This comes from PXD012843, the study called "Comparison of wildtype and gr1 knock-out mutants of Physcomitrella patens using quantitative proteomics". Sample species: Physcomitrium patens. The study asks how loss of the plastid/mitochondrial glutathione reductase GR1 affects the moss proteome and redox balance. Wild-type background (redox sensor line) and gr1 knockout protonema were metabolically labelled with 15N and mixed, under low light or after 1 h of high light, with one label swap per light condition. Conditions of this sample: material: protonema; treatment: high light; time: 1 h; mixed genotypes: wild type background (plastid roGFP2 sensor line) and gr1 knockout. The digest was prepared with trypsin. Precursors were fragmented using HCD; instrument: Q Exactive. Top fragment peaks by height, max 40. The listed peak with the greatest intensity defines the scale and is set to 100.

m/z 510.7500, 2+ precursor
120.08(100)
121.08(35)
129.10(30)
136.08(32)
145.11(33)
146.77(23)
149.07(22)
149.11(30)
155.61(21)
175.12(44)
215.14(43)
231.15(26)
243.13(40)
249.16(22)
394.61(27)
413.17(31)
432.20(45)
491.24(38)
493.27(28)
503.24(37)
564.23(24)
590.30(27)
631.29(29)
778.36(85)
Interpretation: IEFQAPC[Carbamidomethyl]R, 0.99
PTMs: carbamidomethylation on C7
Share of listed intensity explained: 48%
Bond coverage: 5 of 7
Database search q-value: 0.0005
From protein: Transmembrane 9 superfamily member (LOC112289721, A9SWD1)
Position in protein: 423-430
Fragment ions: 120.08 (imm(F)), 175.12 (y1), 215.14 (a2), 243.13 (b2), 432.20 (y3), 503.24 (y4), 631.29 (y5), 778.36 (y6)